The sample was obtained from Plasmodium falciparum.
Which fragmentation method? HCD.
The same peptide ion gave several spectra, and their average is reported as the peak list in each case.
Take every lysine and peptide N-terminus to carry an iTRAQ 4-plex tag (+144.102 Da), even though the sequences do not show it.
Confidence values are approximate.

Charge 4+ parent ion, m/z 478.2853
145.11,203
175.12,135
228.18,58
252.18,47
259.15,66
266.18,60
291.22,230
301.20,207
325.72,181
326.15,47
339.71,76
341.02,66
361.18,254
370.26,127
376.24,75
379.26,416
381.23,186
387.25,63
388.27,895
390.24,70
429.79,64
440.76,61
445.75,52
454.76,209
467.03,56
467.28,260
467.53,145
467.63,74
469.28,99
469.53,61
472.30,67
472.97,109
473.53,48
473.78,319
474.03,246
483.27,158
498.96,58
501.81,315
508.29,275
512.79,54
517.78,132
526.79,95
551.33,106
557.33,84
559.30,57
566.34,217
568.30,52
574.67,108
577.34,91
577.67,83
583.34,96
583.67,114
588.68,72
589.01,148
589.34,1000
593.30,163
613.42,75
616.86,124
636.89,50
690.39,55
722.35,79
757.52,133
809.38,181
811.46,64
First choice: NKFTEGSTPKPK [very high]
Mods: only the fixed ones | Calculated monoisotopic mass: 1909.1120 Da | Explained intensity: 52%
Fragment ions:
* 145.11 = cleaved tag
* 259.15 = b1
* 266.18 = b2²⁺
* 291.22 = y1
* 339.71 = b3²⁺
* 370.26 = y2-H2O
* 379.26 = y4²⁺
* 381.23 = b4-H2O²⁺
* 388.27 = y2
* 390.24 = b4²⁺
* 429.79 = y5²⁺
* 445.75 = b5-H2O²⁺
* 454.76 = b5²⁺
* 473.78 = precursor-H2O⁴⁺
* 474.03 = precursor-NH3⁴⁺
* 483.27 = b6²⁺
* 501.81 = y7²⁺
* 508.29 = b10³⁺
* 517.78 = b7-H2O²⁺
* 526.79 = b7²⁺
* 551.33 = y11³⁺
* 557.33 = y8-H2O²⁺
* 566.34 = y8²⁺
* 568.30 = b8-H2O²⁺
* 616.86 = y9²⁺
* 690.39 = y10²⁺
* 757.52 = y4